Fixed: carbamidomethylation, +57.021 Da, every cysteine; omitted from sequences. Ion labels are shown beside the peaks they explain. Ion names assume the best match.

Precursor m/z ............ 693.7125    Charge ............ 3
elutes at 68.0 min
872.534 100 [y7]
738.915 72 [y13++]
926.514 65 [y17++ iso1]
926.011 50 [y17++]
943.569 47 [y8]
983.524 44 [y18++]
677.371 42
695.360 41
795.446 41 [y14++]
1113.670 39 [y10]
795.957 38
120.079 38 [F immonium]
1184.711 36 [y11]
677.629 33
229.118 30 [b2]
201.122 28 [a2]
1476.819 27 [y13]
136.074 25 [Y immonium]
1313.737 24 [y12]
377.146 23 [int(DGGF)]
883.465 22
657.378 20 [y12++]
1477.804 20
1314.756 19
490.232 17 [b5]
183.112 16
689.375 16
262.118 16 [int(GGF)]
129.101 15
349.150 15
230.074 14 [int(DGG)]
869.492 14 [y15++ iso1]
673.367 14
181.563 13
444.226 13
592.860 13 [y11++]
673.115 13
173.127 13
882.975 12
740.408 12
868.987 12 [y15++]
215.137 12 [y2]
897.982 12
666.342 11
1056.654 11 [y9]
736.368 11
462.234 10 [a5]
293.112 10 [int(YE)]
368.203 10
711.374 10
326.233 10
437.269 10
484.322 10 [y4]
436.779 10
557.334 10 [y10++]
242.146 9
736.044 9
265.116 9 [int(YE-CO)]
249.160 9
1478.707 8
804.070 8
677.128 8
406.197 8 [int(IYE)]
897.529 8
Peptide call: LDGGFIYEAGLAPYKLRPV, 99%
PTMs: none
Molecular formula: C99H151N23O26
Theoretical neutral mass: 2078.1201 Da
Precursor error: -2.1 ppm
Intensity explained: 63%
Cleavages seen: 13 of 18
From protein: Lactotransferrin (LTF, P02788)
Position in protein: 78-96
Species: Homo sapiens
Observed mass: 2078.116 Da
Order not fixed by the main ion series: P13-K15, L16-R17, P18-V19

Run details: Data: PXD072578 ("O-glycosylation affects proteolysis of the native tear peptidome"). Species: Homo sapiens. Sample conditions: material: tear fluid; extract: endogenous peptides (10 kDa filtrate). Undigested sample; no protease applied. Spectra were recorded on Orbitrap Eclipse using HCD fragmentation.